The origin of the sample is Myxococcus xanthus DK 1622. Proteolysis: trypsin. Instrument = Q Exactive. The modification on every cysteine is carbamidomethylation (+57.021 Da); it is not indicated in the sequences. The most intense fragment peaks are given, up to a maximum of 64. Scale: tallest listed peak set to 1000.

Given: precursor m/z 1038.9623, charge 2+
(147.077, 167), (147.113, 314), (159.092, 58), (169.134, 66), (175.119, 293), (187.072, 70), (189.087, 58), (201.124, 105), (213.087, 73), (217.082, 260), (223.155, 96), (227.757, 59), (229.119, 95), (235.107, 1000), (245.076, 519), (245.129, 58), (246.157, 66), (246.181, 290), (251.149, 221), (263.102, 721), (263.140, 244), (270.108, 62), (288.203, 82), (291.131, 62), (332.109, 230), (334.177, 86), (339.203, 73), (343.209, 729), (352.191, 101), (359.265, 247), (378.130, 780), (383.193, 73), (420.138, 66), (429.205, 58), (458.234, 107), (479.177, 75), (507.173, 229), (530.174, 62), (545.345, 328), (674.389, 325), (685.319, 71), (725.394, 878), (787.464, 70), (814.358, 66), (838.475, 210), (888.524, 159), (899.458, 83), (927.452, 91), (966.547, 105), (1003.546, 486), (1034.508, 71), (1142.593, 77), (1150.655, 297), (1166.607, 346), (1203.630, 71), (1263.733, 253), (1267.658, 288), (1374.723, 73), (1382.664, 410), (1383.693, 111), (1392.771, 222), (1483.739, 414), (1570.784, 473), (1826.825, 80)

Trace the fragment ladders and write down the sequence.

At charge 2+, a precursor m/z of 1038.9623 gives a neutral mass of 2075.910 Da.

y ladder (C-terminus first), start = water + proton (19.018):
y1 147.113: +128.095 = K
y2 246.181: +99.068 = V
y3 359.265: +113.084 = L/I
y4 545.345: +186.080 = W
y5 674.389: +129.044 = E
y6 787.464: +113.075 = L/I
y7 888.524: +101.060 = T
y8 1003.546: +115.022 = D
y9 1166.607: +163.061 = Y
y10 1267.658: +101.051 = T
y12 1483.739: +216.081 = tentatively D + T, or E + S, order unknown
Mass difference, last y ion to MH+: 593.18 = a gap, left open

From a start of one proton (1.007), the b ions read from the N-terminal end:
b2 263.102: +262.095 = tentatively D + F, or M + M, order unknown
b3 378.130: +115.028 = D
b4 507.173: +129.043 = E

The complement of y 1483.739 lies 87.01 from b 507.173: S

Putting the steps together: (262.095 Da)DES(216.081 Da)TYDTLEWLVK. This is not a full sequence. Leu and Ile weigh the same, so both are written L.

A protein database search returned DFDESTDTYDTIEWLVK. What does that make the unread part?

The gap of 262.095 is DF, calculated 262.095.
The gap of 216.081 is TD, calculated 216.075.
Its calculated mass is 2075.921 Da, and the precursor gives 2075.910.

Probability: 90%
Fragment ions: {"147.113": "y1", "246.181": "y2", "359.265": "y3", "545.345": "y4", "674.389": "y5", "787.464": "y6", "888.524": "y7", "1003.546": "y8", "1166.607": "y9", "1267.658": "y10", "1483.739": "y12", "263.102": "b2", "378.130": "b3", "507.173": "b4", "235.107": "a2", "479.177": "a4", "189.087": "internal ST", "217.082": "internal ES", "245.076": "internal DE", "332.109": "internal DES", "159.092": "imm. W"}
Likely interfering peptide: DIAEANAELLAQLPGIDPAR, 2+, precursor 1039.05. Ions: y1 175.119, b2 229.119, y2 246.157, y3 343.209, y4 458.234, b7 685.319, y7 725.394, b8 814.358, y8 838.475, y11 1150.655